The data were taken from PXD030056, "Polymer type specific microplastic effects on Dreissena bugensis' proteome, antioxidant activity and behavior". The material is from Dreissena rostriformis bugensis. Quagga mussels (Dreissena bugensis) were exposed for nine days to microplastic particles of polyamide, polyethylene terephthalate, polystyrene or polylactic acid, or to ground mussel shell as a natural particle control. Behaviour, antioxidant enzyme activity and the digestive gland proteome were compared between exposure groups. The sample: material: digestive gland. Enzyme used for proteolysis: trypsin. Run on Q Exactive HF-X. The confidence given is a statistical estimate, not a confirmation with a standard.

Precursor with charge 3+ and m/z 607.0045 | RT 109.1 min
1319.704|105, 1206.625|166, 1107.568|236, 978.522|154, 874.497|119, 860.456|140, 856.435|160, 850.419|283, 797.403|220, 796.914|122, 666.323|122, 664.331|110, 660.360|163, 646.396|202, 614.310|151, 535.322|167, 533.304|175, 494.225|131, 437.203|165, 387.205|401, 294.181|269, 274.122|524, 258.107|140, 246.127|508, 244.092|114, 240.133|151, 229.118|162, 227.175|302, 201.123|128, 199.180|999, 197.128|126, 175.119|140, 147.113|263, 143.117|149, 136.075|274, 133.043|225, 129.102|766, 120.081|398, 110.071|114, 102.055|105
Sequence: LLC(+57.02)IIVEKEADVAAFK [0.99]
Calculated monoisotopic mass: 1817.9961 Da
Mass error: -2.4 ppm
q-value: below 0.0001
Neutral mass: 1817.992 Da
Residues whose order the peaks leave open: E9-D11, V12-A14
Labelled peaks: 102.055 [E immonium]; 120.081 [F immonium]; 129.102 [y1-H2O]; 133.043 [C(cam) immonium]; 147.113 [y1]; 199.180 [a2]; 201.123 [internal-VE-CO]; 227.175 [b2]; 229.118 [internal-VE]; 246.127 [internal-LC(+57.02)-CO]; 274.122 [internal-LC(+57.02)]; 294.181 [y2]; 387.205 [b3]; 535.322 [y5]; 660.360 [y12²⁺]; 796.914 [y14²⁺]; 850.419 [y8]; 978.522 [y9]; 1107.568 [y10]; 1206.625 [y11]; 1319.704 [y12]